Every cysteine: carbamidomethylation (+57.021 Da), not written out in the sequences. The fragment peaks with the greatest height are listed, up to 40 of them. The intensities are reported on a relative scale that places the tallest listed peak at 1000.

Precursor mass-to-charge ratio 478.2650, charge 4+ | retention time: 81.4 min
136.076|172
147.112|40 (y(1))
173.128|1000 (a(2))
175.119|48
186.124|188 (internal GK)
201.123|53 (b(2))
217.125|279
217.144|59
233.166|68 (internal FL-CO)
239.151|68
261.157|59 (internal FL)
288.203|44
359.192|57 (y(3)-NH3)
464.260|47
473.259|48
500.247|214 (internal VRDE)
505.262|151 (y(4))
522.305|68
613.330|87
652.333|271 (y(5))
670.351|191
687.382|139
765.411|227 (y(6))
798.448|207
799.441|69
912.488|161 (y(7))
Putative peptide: SIVRDEIGKFLFEQTK (prob. 0.90)
Modifications: none
Elemental formula: C87H140N22O26
Theoretical neutral mass: 1909.0309 Da
Error: -0.0 ppm
Intensity explained: 62%
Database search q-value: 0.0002
Source protein: Ribonuclease J (rnj, A0AAX1K353)
Location: 526-541
Protein's organism: Streptococcus mutans

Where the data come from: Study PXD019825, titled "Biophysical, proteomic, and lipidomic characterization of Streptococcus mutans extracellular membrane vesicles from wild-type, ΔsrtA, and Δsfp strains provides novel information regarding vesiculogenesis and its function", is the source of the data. The sample originates from Streptococcus mutans serotype C. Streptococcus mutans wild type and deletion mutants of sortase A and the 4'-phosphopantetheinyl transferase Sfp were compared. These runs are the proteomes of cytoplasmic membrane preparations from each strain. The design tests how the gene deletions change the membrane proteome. Conditions of this sample: material: cytoplasmic membrane; medium: Terleckyj defined medium; genotype: srtA deletion. Proteins were cut into peptides with trypsin. Acquisition instrument: Q Exactive HF.